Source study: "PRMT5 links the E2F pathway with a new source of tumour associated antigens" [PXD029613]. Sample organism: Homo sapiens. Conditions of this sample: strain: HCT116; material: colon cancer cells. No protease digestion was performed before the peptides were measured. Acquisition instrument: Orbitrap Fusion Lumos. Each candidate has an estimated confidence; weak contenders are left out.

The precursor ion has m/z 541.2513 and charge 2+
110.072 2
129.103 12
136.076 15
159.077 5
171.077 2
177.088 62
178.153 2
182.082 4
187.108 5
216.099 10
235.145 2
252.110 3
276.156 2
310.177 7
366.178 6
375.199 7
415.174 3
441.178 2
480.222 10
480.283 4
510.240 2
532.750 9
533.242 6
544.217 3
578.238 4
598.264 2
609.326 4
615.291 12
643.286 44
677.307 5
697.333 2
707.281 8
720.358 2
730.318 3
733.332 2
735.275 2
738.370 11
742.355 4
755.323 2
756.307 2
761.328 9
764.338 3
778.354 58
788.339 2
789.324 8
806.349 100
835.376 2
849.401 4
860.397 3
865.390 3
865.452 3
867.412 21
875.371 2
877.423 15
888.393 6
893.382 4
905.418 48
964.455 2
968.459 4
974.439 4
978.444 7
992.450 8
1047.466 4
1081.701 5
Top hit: VEHNYYVSA
Match probability: 99%
PTMs: none
Bonds covered: 6 of 8
Protein: Discoidin, CUB and LCCL domain-containing protein 2 (DCBLD2, Q96PD2)
Position in protein: 372-380
Precursor neutral mass: 1080.488 Da
Order taken from the database: V1-H3
Fragment ions: 806.349 [b6], 177.088 [y2], 778.354 [a6], 905.418 [b7], 643.286 [b5], 136.076 [immonium Y], 877.423 [a7], 615.291 [a5], 480.222 [b4], 992.450 [b8], 789.324 [b6-NH3], 366.178 [b3], 888.393 [b7-NH3], 159.077 [y2-H2O], 187.108 [int(VS)], 578.238 [int(HNYY)], 974.439 [b8-H2O], 544.217 [int(EHNY)], 252.110 [int(HN)], 415.174 [int(HNY)], 276.156 [y3], 788.339 [b6-H2O], 441.178 [int(NYY)], 110.072 [immonium H], 964.455 [a8], 835.376 [y7-H2O]
Another precursor seems to contribute: NTEEEGLKY (2+), giving 182.082 [y1], 216.099 [b2], 310.177 [y2], 480.283 [y4], 609.326 [y5], 738.370 [y6], 867.412 [y7], 968.459 [y8]